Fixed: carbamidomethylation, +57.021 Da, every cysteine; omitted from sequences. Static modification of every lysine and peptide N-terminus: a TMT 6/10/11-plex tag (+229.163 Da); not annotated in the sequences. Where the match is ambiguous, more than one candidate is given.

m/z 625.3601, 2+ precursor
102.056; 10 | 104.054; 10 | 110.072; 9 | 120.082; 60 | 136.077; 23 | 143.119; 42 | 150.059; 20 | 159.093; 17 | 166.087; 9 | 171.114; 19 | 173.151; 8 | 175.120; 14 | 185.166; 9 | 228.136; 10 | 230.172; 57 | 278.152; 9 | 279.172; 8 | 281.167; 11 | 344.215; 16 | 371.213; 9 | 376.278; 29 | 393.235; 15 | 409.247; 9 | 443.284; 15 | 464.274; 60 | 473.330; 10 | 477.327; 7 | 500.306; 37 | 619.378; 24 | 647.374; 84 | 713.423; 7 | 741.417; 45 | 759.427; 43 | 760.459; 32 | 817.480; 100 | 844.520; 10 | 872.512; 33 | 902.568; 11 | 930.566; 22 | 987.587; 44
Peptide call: NVGFIGLGIM
Assignment confidence: 99%
PTMs: only the fixed ones
Formula: C55[13C]4H97N12[15N]O14S
Monoisotopic mass: 1248.7103 Da
Precursor error: -3.7 ppm
Intensity explained: 60%
Backbone bonds with an ion: 9 of 9
Measured neutral mass: 1248.706 Da
Termini: one end was not made by the enzyme
Peak labels: [(817.48, "b6"), (647.37, "b4"), (120.08, "F immonium"), (230.17, "whole tag"), (987.59, "b8"), (143.12, "internal-IG-CO"), (500.31, "b3"), (760.46, "b5"), (619.38, "a4"), (930.57, "b7"), (150.06, "y1"), (171.11, "internal-IG"), (344.22, "b1"), (443.28, "b2"), (902.57, "a7"), (104.05, "M immonium"), (228.14, "internal-GLG")]

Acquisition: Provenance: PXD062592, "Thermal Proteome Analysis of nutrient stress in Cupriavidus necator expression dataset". The analysed material came from Cupriavidus necator H16. The sample: strain: H16; material: cells. Protease: trypsin. The experiment used Q Exactive as its mass spectrometer. Where isotope peaks gave a fragment's charge, it was converted to its singly charged m/z.